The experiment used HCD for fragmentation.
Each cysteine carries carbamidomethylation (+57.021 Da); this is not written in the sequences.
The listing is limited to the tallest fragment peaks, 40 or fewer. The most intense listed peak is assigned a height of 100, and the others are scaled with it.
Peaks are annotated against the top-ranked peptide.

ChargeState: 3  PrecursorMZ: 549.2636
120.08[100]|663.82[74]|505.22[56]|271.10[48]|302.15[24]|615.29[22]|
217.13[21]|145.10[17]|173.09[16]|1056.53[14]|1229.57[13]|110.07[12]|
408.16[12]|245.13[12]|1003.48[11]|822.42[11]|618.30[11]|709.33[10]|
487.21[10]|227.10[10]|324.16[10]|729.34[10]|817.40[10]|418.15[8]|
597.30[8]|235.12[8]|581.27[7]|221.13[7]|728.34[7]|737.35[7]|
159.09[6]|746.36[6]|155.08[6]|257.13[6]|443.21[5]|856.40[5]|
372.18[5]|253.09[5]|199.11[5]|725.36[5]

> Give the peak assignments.
110.07 [imm H]; 120.08 [imm F]; 145.10 [a2]; 155.08 [b2-18]; 159.09 [imm W]; 173.09 [b2]; 199.11 [internal PE-28]; 217.13 [internal FP-28]; 227.10 [internal PE]; 235.12 [internal PH]; 245.13 [internal FP]; 253.09 [y2-18]; 271.10 [y2]; 302.15 [b3-18]; 324.16 [internal PPE]; 372.18 [internal PHH]; 408.16 [y3]; 487.21 [y4-18]; 505.22 [y4]; 581.27 [internal PPEWA]; 615.29 [y10^2]; 618.30 [y5]; 663.82 [y11^2]; 709.33 [internal PPEWAQ]; 725.36 [internal PEWAQL]; 728.34 [y6-18]; 729.34 [y6-17]; 737.35 [y12^2]; 746.36 [y6]; 817.40 [y7]; 1003.48 [y8]; 1229.57 [y10]

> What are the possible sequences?
1. ATFPPEWAQLPHHD, probability 0.99

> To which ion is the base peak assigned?
m/z 120.08: imm F, the immonium ion of phenylalanine.

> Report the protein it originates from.
Gamma-glutamylaminecyclotransferase (GGACT, Q9BVM4), residues 122 to 135.

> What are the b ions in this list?
b2.